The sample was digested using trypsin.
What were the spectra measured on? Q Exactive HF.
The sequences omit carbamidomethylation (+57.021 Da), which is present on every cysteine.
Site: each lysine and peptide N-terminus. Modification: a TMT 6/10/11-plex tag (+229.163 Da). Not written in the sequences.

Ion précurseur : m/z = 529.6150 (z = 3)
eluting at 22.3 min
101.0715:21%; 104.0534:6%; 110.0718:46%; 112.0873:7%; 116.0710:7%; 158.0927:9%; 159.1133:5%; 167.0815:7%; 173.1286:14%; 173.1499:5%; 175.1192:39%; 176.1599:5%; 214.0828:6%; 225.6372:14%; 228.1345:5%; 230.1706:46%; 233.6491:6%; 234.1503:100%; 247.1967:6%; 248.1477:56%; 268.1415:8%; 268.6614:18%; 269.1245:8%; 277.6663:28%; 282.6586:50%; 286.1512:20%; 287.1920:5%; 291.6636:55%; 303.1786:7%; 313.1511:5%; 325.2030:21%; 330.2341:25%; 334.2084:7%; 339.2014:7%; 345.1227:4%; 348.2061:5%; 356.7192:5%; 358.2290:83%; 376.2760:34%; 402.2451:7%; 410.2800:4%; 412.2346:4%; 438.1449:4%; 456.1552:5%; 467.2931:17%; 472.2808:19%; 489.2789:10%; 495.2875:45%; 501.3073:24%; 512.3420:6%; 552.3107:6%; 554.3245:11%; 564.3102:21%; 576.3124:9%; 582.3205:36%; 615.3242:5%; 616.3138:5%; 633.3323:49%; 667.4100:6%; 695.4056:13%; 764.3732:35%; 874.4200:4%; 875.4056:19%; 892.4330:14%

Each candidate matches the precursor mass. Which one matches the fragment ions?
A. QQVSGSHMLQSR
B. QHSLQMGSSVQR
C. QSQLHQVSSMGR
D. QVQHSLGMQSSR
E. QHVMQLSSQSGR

The answer is QHSLQMGSSVQR, option B. Ion types: b and y; matched: 2 for A, 16 for B, 5 for C, 2 for D and 4 for E.

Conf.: secure
Matched peaks: 175.1192 -> y1+ +R | 303.1786 -> y2+ +Q | 402.2451 -> y3+ +V | 489.2789 -> y4+ +S | 576.3124 -> y5+ +S | 633.3323 -> y6+ +G | 764.3732 -> y7+ +M | 892.4330 -> y8+ +Q | 358.2290 -> b1+ +Q | 495.2875 -> b2+ +H | 248.1477 -> b2++ | 582.3205 -> b3+ +S | 291.6636 -> b3++ | 695.4056 -> b4+ +L | 348.2061 -> b4++ | 412.2346 -> b5++ +Q | 158.0927 -> y1-NH3+ | 286.1512 -> y2-NH3+ | 615.3242 -> y6-H2O+ | 874.4200 -> y8-H2O+ | 875.4056 -> y8-NH3+ | 564.3102 -> b3-H2O+ | 282.6586 -> b3-H2O++ | 339.2014 -> b4-H2O++ | 330.2341 -> a1+ | 467.2931 -> a2+ | 554.3245 -> a3+ | 667.4100 -> a4+ | 228.1345 -> int(VQ) | 101.0715 -> imm Q | 104.0534 -> imm M | 110.0718 -> imm H | 112.0873 -> imm R-NH3 | 230.1706 -> cleaved tag